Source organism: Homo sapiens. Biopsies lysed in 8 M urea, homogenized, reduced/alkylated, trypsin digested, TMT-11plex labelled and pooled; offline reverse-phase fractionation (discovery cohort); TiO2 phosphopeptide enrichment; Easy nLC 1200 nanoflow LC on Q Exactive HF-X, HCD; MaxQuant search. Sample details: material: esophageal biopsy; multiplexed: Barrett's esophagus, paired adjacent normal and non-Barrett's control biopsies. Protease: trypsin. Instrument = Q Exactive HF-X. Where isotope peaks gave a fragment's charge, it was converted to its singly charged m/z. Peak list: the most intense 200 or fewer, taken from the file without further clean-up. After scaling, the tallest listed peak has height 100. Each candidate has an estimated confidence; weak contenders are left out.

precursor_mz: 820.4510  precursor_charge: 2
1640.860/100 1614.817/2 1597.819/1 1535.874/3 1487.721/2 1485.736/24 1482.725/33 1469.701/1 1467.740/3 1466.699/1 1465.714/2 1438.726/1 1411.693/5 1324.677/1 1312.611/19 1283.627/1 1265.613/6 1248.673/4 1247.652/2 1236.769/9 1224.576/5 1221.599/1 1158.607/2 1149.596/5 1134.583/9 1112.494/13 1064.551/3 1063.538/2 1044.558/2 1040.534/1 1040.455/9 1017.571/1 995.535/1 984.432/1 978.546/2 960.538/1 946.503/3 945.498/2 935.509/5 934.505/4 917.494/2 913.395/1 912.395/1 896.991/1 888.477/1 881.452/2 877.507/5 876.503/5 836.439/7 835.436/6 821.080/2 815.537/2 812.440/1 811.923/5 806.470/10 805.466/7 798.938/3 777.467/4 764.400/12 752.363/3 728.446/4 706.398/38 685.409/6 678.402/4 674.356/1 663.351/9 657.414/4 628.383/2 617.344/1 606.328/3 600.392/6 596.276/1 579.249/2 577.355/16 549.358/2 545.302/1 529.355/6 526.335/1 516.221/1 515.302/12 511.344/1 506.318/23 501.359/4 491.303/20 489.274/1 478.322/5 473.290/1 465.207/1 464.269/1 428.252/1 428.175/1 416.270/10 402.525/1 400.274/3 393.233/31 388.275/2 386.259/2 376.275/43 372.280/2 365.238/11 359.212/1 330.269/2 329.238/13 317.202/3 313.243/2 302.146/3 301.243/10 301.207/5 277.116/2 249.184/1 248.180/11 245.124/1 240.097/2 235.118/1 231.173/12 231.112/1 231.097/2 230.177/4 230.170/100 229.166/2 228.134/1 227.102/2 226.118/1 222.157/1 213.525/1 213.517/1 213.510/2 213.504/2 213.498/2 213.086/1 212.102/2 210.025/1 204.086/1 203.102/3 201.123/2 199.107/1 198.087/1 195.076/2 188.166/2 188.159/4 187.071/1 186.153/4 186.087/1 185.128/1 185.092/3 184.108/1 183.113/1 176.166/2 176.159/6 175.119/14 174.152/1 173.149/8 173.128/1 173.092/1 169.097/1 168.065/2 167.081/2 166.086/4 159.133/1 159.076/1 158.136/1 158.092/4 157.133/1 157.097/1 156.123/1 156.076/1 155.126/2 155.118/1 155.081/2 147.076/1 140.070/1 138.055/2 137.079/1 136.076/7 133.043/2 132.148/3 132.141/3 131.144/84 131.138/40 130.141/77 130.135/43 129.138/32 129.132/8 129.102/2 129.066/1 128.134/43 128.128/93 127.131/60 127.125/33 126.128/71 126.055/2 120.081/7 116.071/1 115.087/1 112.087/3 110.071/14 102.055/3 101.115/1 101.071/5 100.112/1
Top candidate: [+229.1629]-YLAEVATGDDK[+229.1629]
Conf.: near certain
Molecular formula: C67[13C]8H120N14[15N]2O24
Monoisotopic mass: 1638.8870 Da
Explained intensity: 61%
Cleavages seen: 10 of 10
Residues the ladder does not order: none
Fragment annotation: {"102.06": "imm. E", "126.13": "reporter", "127.13": "reporter", "127.13": "reporter", "128.13": "reporter", "128.13": "reporter", "129.13": "reporter", "129.14": "reporter", "130.14": "reporter", "130.14": "reporter", "131.14": "reporter", "131.14": "reporter", "132.14": "reporter isotope", "132.15": "reporter isotope", "136.08": "imm. Y", "137.08": "imm. Y isotope", "230.17": "cleaved tag", "365.24": "a1+", "376.28": "y1+", "393.23": "b1+", "473.29": "y2-H2O+", "478.32": "a2+", "491.30": "y2+", "506.32": "b2+", "549.36": "a3+", "577.36": "b3+", "606.33": "y3+", "663.35": "y4+", "678.40": "a4+", "706.40": "b4+", "764.40": "y5+", "777.47": "a5+", "805.47": "b5+", "835.44": "y6+", "876.50": "b6+", "877.51": "b6+ isotope", "934.51": "y7+", "1063.54": "y8+", "1134.58": "y9+", "1149.60": "b9+"}